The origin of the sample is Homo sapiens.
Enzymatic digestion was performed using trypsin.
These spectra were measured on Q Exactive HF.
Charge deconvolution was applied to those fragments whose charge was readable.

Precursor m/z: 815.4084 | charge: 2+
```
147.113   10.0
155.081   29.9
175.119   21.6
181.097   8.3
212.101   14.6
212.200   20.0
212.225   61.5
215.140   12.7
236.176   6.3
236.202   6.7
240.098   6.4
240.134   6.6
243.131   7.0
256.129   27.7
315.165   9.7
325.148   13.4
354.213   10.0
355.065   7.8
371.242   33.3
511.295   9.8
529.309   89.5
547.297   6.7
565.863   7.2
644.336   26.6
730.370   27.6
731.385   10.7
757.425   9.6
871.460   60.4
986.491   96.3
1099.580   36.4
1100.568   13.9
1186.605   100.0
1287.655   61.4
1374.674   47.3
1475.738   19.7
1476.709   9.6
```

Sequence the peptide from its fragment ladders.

For the precursor at m/z 815.4084 in charge state 2+, the neutral mass is 1628.802 Da.

The y ions, taken from the C-terminus, build up from water plus a proton (19.018):
y1 175.119: +156.101 = R
y3 371.242: +196.123 = a gap that could be P + V
y5 529.309: +158.067 = a gap that could be A + S, or G + T
y7 757.425: +228.116 = a gap that could be D + L/I, or E + V
y8 871.460: +114.035 = N
y10 1099.580: +228.120 = a gap that could be D + L/I, or E + V
y11 1186.605: +87.025 = S
y12 1287.655: +101.050 = T
y13 1374.674: +87.019 = S
y14 1475.738: +101.064 = T
From: last y ion; to: whole peptide (MH+); difference: 154.07 = a gap that could be G + P

b-ion ladder, read starting at the N-terminus, from a single proton (1.007):
b2 155.081: +154.074 = a gap that could be G + P
b3 256.129: +101.048 = T
b(n) 644.336: +388.207 = unidentified residues
b(n) 986.491: +342.155 = unidentified residues

b 644.336 plus y 1099.580 differs from the neutral mass plus two protons by 113.10 = L/I
b 644.336 plus y 871.460 differs from the neutral mass plus two protons by 115.02 = D
b 986.491 plus y 757.425 differs from the neutral mass plus two protons by 113.10 = L/I
b 986.491 plus y 529.309 differs from the neutral mass plus two protons by 115.02 = D

From these steps alone: [154.074 Da]TSTSLDNLD[158.067 Da][196.123 Da]R. Any L could be I.

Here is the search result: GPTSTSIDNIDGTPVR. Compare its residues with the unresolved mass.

Gap 154.074 -> GP (154.074)
Gap 158.067 -> GT (158.069)
Gap 196.123 -> PV (196.121)
Whole peptide: calculated 1628.801 Da, measured 1628.802.

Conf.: very high
Interpreted peaks:
| m/z | ion |
|---|---|
| 155.081 | b2 |
| 175.119 | y1 |
| 256.129 | b3 |
| 325.148 | b4-H2O |
| 354.213 | y3-NH3 |
| 371.242 | y3 |
| 511.295 | y5-H2O |
| 529.309 | y5 |
| 644.336 | b7 |
| 757.425 | y7 |
| 871.460 | y8 |
| 986.491 | b10 |
| 1099.580 | y10 |
| 1186.605 | y11 |
| 1287.655 | y12 |
| 1374.674 | y13 |
| 1475.738 | y14 |